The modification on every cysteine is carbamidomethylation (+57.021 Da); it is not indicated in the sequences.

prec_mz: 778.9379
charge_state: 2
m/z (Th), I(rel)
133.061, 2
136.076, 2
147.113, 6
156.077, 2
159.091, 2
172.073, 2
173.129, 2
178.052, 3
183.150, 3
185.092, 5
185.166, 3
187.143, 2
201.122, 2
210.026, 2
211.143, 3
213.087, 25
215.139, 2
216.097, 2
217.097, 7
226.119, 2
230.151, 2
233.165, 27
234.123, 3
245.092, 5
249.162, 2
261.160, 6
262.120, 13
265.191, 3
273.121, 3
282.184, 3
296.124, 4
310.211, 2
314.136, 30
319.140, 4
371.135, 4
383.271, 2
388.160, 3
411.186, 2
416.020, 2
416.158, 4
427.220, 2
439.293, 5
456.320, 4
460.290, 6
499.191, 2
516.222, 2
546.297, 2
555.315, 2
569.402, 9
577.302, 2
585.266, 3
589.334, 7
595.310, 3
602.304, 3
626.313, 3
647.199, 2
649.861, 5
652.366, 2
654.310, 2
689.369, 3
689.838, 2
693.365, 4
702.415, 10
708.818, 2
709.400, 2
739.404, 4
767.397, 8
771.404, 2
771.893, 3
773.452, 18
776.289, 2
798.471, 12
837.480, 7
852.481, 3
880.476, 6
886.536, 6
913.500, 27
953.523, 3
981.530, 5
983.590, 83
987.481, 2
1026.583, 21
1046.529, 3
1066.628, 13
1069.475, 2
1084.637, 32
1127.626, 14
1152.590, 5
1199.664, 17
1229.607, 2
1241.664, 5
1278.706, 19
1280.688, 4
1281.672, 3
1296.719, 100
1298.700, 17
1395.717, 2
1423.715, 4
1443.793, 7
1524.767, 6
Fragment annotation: 147.11 -> y1 +K, 460.29 -> y4 +ANK, 589.33 -> y5 +E, 702.42 -> y6 +L, 773.45 -> y7 +A, 886.54 -> y8 +L, 983.59 -> y9 +P, 1084.64 -> y10 +T, 1199.66 -> y11 +D, 1296.72 -> y12 +P, 1443.79 -> y13 +F, 261.16 -> b2 +LF, 1066.63 -> y10-H2O, 1278.71 -> y12-H2O, 233.17 -> a2, 183.15 -> int(PL-CO), 185.09 -> int(PD-CO), 211.14 -> int(PL), 213.09 -> int(PD), 296.12 -> int(PDT-H2O), 314.14 -> int(PDT), 411.19 -> int(PDTP), 427.22 -> int(DTPL), 595.31 -> int(PDTPLA)
Likeliest peptide: LFPDTPLALEANKK
ID confidence: 99%
Elemental formula: C72H117N17O21
Calculated monoisotopic mass: 1555.8610 Da
Explained intensity: 57%
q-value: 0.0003
Source protein: Interleukin enhancer-binding factor 3 (Ilf3, Q9Z1X4)
Observed mass: 1555.861 Da

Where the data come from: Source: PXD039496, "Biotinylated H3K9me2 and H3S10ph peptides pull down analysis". Sample origin: Mus musculus. Sample conditions: strain: EGFP-SSC cell line; material: spermatogonial stem cell lysate; treatment: H3K9me2 peptide bait; time: 48 h differentiation co-culture; extract: biotin-streptavidin peptide pull-down, on-bead digest. The digestion used trypsin. The experiment used Orbitrap Fusion Lumos as its mass spectrometer. Fragment peaks have been charge-reduced to 1+ wherever their charge could be determined.